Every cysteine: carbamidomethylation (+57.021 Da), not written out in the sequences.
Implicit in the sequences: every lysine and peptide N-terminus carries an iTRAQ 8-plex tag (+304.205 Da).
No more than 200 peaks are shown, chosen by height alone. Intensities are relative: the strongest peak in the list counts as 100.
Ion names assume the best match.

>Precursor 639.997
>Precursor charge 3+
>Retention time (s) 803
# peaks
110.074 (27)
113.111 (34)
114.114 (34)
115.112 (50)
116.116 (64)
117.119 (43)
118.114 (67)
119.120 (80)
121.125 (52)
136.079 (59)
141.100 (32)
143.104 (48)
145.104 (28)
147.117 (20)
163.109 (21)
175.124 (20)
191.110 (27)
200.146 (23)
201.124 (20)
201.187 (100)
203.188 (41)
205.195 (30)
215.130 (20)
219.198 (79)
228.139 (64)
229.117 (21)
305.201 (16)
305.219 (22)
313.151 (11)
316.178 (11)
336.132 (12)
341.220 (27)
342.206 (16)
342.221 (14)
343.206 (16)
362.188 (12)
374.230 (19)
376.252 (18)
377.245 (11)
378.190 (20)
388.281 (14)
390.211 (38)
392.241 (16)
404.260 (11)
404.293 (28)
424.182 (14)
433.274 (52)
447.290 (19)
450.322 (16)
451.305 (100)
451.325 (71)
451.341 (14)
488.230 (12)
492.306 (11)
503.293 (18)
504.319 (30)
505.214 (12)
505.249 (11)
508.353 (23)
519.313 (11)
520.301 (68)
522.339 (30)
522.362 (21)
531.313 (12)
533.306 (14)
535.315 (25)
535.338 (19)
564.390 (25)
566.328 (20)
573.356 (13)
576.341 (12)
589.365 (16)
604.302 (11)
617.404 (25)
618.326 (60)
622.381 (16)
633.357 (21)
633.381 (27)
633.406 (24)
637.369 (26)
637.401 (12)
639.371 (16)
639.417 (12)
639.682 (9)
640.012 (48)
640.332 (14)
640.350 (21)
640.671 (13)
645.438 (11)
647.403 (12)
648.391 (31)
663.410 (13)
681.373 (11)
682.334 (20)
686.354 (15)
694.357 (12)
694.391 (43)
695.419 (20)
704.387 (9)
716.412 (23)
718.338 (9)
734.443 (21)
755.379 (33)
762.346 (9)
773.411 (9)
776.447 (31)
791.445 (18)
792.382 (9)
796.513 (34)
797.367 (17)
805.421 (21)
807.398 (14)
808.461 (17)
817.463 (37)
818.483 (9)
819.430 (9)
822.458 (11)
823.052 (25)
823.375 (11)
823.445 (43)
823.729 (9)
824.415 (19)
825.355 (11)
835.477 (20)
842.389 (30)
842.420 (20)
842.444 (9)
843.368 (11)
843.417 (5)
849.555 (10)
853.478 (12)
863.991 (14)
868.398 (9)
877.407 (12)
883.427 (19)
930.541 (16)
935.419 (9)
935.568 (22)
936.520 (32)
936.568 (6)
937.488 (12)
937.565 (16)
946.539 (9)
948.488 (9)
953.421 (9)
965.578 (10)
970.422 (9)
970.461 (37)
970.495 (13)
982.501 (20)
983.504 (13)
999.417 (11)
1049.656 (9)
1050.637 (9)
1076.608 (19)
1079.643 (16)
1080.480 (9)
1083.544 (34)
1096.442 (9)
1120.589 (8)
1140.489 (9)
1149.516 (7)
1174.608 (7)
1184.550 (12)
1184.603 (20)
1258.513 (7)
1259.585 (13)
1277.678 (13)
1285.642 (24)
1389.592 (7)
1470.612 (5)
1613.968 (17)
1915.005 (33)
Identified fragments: 110.074 [immonium H], 113.111 [reporter ion], 114.114 [reporter ion], 115.112 [reporter ion], 116.116 [reporter ion], 117.119 [reporter ion], 118.114 [reporter ion], 119.120 [reporter ion], 378.190 [y6++], 390.211 [y3+], 392.241 [b1+], 492.306 [a2+], 520.301 [b2+], 618.326 [y5+], 633.381 [b3+], 640.012 [prec+++], 640.350 [prec+++ isotope], 716.412 [b4-H2O+], 734.443 [b4+], 755.379 [y6+], 817.463 [b5-H2O+], 835.477 [b5+], 842.420 [y7+], 843.417 [y7+ isotope], 930.541 [b6-H2O+], 953.421 [y8-NH3+], 970.461 [y8+], 1076.608 [b7+], 1083.544 [y9+], 1184.603 [y10+], 1285.642 [y11+]
Candidates, best first:
1. SQITTLQSHIDQSR: almost certain, 99%
Chemical formula: C73[13C]7H136N25[15N]O28 | Theoretical neutral mass: 1917.0223 Da | Intensity explained: 27% | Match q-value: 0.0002 | Protein's organism: Arachis hypogaea | Precursor neutral mass: 1916.969 Da

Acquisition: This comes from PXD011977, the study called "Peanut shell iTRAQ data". Derived from Arachis hypogaea. Conditions of this sample: run type: fraction series; material: shell; extract: high-pH reversed-phase peptide fraction; itraq channels: mixed treatment conditions. The protease used was trypsin. MS used: TripleTOF 5600.